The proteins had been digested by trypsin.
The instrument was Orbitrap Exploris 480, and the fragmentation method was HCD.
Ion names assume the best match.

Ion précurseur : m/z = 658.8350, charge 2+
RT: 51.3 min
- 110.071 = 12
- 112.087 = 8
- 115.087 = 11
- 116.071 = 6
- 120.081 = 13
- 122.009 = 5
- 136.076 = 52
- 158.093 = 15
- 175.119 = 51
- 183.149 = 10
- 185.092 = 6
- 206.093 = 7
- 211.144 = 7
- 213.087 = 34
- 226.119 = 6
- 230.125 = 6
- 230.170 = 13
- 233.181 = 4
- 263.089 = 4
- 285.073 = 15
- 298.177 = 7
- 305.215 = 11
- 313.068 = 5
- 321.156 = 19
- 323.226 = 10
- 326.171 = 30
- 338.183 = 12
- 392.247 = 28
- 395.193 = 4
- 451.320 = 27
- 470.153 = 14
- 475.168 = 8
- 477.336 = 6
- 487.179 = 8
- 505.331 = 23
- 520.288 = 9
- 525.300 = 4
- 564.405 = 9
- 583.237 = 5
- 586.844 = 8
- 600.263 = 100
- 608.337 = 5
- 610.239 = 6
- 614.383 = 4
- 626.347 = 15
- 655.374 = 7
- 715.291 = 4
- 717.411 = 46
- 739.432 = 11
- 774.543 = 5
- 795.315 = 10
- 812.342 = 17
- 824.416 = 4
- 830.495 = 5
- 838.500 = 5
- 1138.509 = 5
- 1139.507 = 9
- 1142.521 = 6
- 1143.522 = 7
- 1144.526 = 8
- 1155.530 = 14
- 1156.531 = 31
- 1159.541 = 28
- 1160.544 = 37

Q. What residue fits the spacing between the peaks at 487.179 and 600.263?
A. For a gap of 113.084, the match is leucine or isoleucine (L/I), with residue mass 113.084.

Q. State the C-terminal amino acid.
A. Arginine, R.

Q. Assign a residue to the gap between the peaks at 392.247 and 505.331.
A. A residue mass of 113.084, that of leucine or isoleucine (L/I), matches the observed gap of 113.084.

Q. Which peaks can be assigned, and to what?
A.
  112.087 imm R-NH3
  136.076 imm Y
  158.093 y1-NH3
  175.119 y1
  183.149 internal-LP-CO
  185.092 internal-PD-CO
  211.144 internal-LP
  213.087 internal-PD
  263.089 internal-IC(mmts)
  285.073 internal-C(mmts)Y-CO
  305.215 whole tag
  313.068 internal-C(mmts)Y
  321.156 y2-NH3
  326.171 internal-LPD
  338.183 y2
  392.247 b1
  470.153 y3-NH3
  475.168 internal-PDIC(mmts)
  477.336 a2
  487.179 y3
  505.331 b2
  583.237 y4-NH3
  600.263 y4
  715.291 y5
  717.411 b4
  795.315 y6-NH3
  812.342 y6
  830.495 b5

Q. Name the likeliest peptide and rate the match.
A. (tmtpro)-SLPDIC(mmts)YR (confidence 99%)

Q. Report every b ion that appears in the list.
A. b1, b2, b4 and b5.

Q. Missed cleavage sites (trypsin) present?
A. Zero missed sites.